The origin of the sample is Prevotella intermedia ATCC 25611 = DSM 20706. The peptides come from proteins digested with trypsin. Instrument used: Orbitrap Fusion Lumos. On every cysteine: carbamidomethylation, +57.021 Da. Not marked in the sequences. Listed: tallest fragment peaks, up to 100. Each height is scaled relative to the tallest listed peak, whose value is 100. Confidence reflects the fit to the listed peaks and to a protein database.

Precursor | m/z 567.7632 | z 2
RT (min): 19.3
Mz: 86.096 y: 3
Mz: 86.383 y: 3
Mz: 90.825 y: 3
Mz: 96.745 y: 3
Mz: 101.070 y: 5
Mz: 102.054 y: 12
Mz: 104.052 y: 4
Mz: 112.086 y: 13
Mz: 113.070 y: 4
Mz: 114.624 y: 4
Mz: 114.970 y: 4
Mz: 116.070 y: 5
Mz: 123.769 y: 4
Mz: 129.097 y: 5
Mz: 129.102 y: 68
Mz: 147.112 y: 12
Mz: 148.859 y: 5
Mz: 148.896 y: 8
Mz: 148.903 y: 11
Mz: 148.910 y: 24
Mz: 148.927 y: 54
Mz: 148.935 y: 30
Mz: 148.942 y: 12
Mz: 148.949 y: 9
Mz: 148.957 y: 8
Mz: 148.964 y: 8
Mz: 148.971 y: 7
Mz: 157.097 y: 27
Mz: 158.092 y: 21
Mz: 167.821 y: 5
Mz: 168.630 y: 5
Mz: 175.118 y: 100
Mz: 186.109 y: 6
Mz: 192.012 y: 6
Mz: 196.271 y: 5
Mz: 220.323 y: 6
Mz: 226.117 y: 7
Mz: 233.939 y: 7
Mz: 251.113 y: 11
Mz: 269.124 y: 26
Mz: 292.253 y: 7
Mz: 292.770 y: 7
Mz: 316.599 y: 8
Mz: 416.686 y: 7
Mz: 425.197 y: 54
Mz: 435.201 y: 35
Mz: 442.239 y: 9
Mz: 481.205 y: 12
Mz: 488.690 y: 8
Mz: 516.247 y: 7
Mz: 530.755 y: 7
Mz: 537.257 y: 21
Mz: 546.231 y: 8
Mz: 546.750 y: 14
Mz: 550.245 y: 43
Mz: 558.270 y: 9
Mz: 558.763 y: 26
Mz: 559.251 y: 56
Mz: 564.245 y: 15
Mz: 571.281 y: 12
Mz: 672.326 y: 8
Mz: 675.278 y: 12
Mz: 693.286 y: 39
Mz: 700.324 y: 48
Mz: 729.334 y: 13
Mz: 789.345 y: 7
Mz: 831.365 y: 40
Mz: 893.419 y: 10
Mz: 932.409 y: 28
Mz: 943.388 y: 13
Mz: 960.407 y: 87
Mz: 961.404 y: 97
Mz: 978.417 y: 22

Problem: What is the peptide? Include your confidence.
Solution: GVEREEMER [0.99]

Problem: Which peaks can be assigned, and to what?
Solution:
* 175.118 = y_1
* 961.404 = y_7-NH3
* 960.407 = b_8
* 129.102 = a_2
* 559.251 = parent-NH3++
* 425.197 = y_6++
* 700.324 = b_6
* 831.365 = b_7
* 693.286 = y_5
* 435.201 = y_3
* 932.409 = a_8
* 157.097 = b_2
* 158.092 = y_1-NH3
* 564.245 = y_4
* 943.388 = b_8-NH3
* 112.086 = Imm-R-NH3
* 481.205 = y_7-NH3++
* 571.281 = b_5
* 102.054 = Imm-E
* 675.278 = y_5-H2O
* 442.239 = b_4
* 672.326 = a_6
* 546.231 = y_4-H2O
* 416.686 = y_6-NH3++
* 104.052 = Imm-M